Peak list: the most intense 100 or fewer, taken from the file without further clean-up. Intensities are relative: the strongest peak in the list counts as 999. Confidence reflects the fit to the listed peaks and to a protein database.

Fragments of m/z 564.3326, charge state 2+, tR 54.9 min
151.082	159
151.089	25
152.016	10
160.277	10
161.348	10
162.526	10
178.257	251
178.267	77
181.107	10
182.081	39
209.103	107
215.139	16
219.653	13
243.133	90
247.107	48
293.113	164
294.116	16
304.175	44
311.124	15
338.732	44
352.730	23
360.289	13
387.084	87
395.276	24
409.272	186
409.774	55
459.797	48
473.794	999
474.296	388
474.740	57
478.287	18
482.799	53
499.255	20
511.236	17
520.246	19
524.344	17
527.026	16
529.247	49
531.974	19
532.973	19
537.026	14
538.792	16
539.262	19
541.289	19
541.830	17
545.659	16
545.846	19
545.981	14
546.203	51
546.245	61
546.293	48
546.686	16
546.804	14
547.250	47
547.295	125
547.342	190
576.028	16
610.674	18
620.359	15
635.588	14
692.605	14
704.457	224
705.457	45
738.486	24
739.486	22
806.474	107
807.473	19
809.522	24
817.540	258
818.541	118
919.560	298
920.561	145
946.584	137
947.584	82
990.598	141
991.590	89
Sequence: HAIRLLLEY
Certainty: high, 99%
PTMs: none; Calculated mass: 1126.6499 Da; Precursor error: +0.7 ppm; Share of listed intensity explained: 65%; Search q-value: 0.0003; Measured neutral mass: 1126.651 Da; Stretches of unproven order: none
Peaks accounted for: a2 at 181.107, y1 at 182.081, b2 at 209.103, internal LE-CO at 215.139, internal LE at 243.133, y2-H2O at 293.113, y2-H2O isotope at 294.116, b3-H2O at 304.175, y2 at 311.124, b6²⁺ at 352.730, b7²⁺ at 409.272, b7²⁺ isotope at 409.774, b8²⁺ at 473.794, b8²⁺ isotope at 474.296, b4 at 478.287, b6 at 704.457, b6 isotope at 705.457, y6 at 806.474, y6 isotope at 807.473, b7 at 817.540, b7 isotope at 818.541, y7 at 919.560, y7 isotope at 920.561, b8 at 946.584, b8 isotope at 947.584, y8 at 990.598

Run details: Sampled organism(s): Homo sapiens. Experimental condition: material: brain tumor tissue; clinical group: medulloblastoma; extract: HLA class I immunoprecipitation (W6/32). No protease was used to prepare these peptides. Acquisition details: instrument Orbitrap Fusion Lumos, fragmentation CID.